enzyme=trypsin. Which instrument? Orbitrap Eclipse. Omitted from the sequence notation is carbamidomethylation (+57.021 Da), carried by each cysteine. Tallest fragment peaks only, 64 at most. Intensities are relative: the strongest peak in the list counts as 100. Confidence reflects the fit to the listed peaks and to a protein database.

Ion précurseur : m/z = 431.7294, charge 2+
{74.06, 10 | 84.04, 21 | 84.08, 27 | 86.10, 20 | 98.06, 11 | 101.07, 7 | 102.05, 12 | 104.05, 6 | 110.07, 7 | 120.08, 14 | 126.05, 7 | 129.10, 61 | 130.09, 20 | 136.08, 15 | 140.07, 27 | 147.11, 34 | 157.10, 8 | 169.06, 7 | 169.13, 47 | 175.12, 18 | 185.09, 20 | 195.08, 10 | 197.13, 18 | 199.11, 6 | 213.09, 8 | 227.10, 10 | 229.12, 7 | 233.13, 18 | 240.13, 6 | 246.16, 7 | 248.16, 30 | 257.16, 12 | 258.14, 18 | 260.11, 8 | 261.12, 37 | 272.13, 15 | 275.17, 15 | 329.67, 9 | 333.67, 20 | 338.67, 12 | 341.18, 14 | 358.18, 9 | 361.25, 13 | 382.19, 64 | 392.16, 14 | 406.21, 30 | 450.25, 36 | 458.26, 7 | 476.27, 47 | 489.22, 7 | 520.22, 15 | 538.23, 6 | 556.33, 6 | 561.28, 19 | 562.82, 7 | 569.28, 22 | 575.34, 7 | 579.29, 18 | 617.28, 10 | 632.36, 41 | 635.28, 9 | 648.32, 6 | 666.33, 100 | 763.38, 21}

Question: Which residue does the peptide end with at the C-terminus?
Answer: K, that is, lysine.

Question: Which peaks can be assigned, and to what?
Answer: 147.11 is y1 +K, 275.17 is y2 +Q, 406.21 is y3 +M, 569.28 is y4 +Y, 666.33 is y5 +P, 333.67 is y5^2+, 763.38 is y6 +P, 382.19 is y6^2+, 197.13 is b2 +VP, 129.10 is y1-18, 130.09 is y1-17, 257.16 is y2-18, 258.14 is y2-17, 169.13 is a2, 358.18 is int(PPY), 392.16 is int(PYM), 489.22 is int(PPYM), 520.22 is int(PYMQ), 617.28 is int(PPYMQ), 84.04 is imm(Q-17), 84.08 is imm(K-17), 101.07 is imm(Q), 104.05 is imm(M), 136.08 is imm(Y)

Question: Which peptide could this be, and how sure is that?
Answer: VPPYMQK - high

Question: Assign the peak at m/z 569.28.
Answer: m/z 569.28 is identified as y4, representing the last 4 residues (YMQK), charge 1+.

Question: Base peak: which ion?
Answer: That's y5 at m/z 666.33, in other words the last 5 residues (PYMQK), charge 1+.

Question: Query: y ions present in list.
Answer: y1, y2, y3, y4, y5 and y6.

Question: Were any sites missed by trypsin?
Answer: No missed sites.